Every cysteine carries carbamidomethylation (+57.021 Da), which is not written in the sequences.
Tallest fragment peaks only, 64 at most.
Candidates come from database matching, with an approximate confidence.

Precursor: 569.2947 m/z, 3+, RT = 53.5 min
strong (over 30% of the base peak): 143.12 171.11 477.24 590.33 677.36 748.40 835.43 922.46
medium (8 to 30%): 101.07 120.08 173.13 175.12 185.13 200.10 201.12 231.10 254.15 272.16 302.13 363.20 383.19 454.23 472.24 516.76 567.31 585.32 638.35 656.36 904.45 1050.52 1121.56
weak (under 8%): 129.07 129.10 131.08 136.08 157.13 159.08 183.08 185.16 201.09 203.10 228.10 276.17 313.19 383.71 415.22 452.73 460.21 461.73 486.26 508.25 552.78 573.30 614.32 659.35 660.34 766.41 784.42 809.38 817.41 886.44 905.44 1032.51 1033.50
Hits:
- GLTEALAQSSASLNSTR	high
Theoretical neutral mass: 1704.8642 Da; Mass error: -1.2 ppm; Explained intensity: 92%; From protein: Rootletin (CROCC, Q5TZA2); Protein positions: 1730-1746; Organism: Homo sapiens
Annotated peaks: Q immonium = 101.07, int(SA-28) = 131.08, a2 = 143.12, int(AL-28) = 157.13, int(SA) = 159.08, b2 = 171.11, int(SL-28) = 173.13, y1 = 175.12, int(EA-18) = 183.08, int(AL) = 185.13, int(AQ) = 200.10, int(EA) = 201.09, int(SL) = 201.12, int(TE-28) = 203.10, int(TE) = 231.10, b3-18 = 254.15, b3 = 272.16, y2 = 276.17, int(TEA) = 302.13, int(LAQ) = 313.19, y3 = 363.20, b4-18 = 383.19, int(LTEA) = 415.22, y9-18^2+ = 452.73, b5-18 = 454.23, y4-17 = 460.21, y9^2+ = 461.73, b5 = 472.24, y4 = 477.24, y10-18^2+ = 516.76, b6-18 = 567.31, y5-17 = 573.30, b6 = 585.32, y5 = 590.33, b7-18 = 638.35, b7 = 656.36, y6-18 = 659.35, y6-17 = 660.34, y6 = 677.36, y7 = 748.40, b8-18 = 766.41, b8 = 784.42, y8 = 835.43, y9-18 = 904.45, y9-17 = 905.44, y9 = 922.46, y10-18 = 1032.51, y10-17 = 1033.50, y10 = 1050.52, y11 = 1121.56

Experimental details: Organism(s): Homo sapiens. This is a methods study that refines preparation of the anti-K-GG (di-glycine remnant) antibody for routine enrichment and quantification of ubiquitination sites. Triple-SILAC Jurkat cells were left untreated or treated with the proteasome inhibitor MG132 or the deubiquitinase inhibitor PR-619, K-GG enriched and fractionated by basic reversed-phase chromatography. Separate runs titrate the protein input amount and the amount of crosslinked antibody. Conditions of this sample: extract: K-GG peptide immunoprecipitation; treatment: none. Proteolysis was carried out with trypsin. The experiment used HCD for fragmentation.